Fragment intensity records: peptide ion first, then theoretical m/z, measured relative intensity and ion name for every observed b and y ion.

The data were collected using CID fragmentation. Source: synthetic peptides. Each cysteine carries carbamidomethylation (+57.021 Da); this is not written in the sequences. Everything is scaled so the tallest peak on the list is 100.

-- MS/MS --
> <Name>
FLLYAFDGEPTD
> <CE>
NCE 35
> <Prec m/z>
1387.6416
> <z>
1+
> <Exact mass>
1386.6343
mz  int  label
1254.604  21  b11
1153.556  2  b10
1127.489  4  y10
1056.504  100  b9
1014.405  5  y9
927.461  6  b8
870.440  9  b7
851.342  5  y8
780.305  11  y7
755.413  7  b6
608.344  3  b5
537.307  2  b4

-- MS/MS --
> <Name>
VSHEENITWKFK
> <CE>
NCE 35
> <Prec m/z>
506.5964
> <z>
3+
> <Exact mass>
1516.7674
mz  int  label
1096.506  2  b9
910.427  4  b8
822.487  2  y6
809.379  22  b7
709.403  100  y5
696.295  39  b6
686.338  11  b11++
666.341  90  y10++
612.804  2  b10++
608.355  65  y4
597.811  30  y9++
582.252  8  b5
533.290  8  y8++
468.769  10  y7++
455.717  20  b8++
453.209  21  b4
422.276  9  y3
411.747  3  y6++
405.193  9  b7++
355.205  33  y5++
348.651  6  b6++
324.167  4  b3
304.681  6  y4++
294.181  11  y2
187.108  7  b2

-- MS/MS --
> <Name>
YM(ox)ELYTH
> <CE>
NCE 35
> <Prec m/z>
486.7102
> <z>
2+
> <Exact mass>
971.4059
mz  int  label
817.344  3  b6
809.350  10  y6
716.296  2  b5
662.314  100  y5
553.233  9  b4
533.272  20  y4
440.149  13  b3
420.188  23  y3
405.179  11  y6++
311.106  28  b2
257.124  6  y2
156.077  8  y1

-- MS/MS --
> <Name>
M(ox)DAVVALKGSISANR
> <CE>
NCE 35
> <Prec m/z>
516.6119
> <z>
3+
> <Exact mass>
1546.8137
mz  int  label
844.460  3  b8
832.464  10  y8
716.365  4  b7
704.369  12  y7
700.896  13  y14++
687.358  4  b14++
647.347  2  y6
643.383  46  y13++
607.864  49  y12++
603.281  2  b6
560.315  4  y5
558.330  100  y11++
532.244  3  b5
508.796  31  y10++
494.760  5  b10++
473.277  11  y9++
451.244  2  b9++
447.231  14  y4
433.175  15  b4
416.735  9  y8++
360.199  5  y3
334.107  24  b3
324.177  10  y6++
280.661  1  y5++
263.070  11  b2
175.119  13  y1